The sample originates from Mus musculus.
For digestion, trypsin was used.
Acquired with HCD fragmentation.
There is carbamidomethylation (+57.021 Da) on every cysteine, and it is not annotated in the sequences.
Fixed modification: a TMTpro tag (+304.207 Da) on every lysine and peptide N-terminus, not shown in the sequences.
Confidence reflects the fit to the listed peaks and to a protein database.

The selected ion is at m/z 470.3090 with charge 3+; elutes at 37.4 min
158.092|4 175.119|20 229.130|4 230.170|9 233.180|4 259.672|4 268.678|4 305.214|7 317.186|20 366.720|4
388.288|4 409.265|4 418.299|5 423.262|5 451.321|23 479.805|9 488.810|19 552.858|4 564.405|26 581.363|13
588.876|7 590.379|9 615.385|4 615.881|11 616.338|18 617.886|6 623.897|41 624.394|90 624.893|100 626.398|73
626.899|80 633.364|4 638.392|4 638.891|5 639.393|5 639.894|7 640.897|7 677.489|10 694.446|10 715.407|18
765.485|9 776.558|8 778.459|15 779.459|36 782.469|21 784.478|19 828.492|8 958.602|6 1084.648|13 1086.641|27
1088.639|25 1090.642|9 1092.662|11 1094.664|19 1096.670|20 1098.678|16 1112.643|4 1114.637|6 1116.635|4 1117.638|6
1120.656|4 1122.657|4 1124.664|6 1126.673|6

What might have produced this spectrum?
GRDVILK
Confidence in the match: good
Could also be: none

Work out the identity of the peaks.
b2^2 at 259.672, cleaved tag at 305.214, b3^2 at 317.186, b4^2 at 366.720, b5^2 at 423.262, y1 at 451.321, b6^2 at 479.805, y2 at 564.405, b3-NH3 at 616.338, b3 at 633.364, y3 at 677.489, b4-NH3 at 715.407, y4 at 776.558, b5-NH3 at 828.492, b6 at 958.602

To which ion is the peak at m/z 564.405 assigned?
Ion: y2. m/z: 564.405. Corresponds to the last 2 residues (LK), charge 1+.

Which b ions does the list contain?
b2, b3, b4, b5 and b6.

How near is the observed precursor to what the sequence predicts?
That is an error of -0.5 ppm, since the calculated m/z is 470.3092.

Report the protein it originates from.
Neural cell adhesion molecule 1 (Ncam1, P13595), residues 155 to 161.